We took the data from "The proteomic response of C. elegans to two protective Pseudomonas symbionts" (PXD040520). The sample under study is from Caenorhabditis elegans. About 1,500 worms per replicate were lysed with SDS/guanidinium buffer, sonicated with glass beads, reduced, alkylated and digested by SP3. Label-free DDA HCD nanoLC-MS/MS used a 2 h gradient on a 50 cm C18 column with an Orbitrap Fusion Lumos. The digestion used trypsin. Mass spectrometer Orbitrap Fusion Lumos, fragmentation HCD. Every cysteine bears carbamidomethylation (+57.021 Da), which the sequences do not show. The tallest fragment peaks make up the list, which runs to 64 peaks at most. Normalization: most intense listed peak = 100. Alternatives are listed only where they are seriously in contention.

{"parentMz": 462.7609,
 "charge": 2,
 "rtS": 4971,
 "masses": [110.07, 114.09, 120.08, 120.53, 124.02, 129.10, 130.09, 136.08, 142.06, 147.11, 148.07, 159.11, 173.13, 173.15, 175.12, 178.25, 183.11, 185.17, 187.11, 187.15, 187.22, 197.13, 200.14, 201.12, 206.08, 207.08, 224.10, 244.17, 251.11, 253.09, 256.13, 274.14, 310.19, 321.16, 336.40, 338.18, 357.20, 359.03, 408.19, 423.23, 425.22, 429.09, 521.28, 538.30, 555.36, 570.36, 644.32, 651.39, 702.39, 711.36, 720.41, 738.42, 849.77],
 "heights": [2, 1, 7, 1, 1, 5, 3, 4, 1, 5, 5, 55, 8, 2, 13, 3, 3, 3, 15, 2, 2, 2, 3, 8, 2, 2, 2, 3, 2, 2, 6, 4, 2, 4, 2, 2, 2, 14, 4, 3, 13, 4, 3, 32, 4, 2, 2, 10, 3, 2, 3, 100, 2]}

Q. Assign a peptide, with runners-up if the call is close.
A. SVSLLSYR
Est. probability: 99%
Other contenders: nothing close

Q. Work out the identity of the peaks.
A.
mz,ion
136.08,immonium Y
159.11,a2
173.13,internal SL-CO
175.12,y1
183.11,internal SL-H2O
187.11,b2
201.12,internal SL
251.11,internal SY
256.13,b3-H2O
274.14,b3
321.16,y2-NH3
338.18,y2
408.19,y3-NH3
425.22,y3
521.28,y4-NH3
538.30,y4
651.39,y5
720.41,y6-H2O
738.42,y6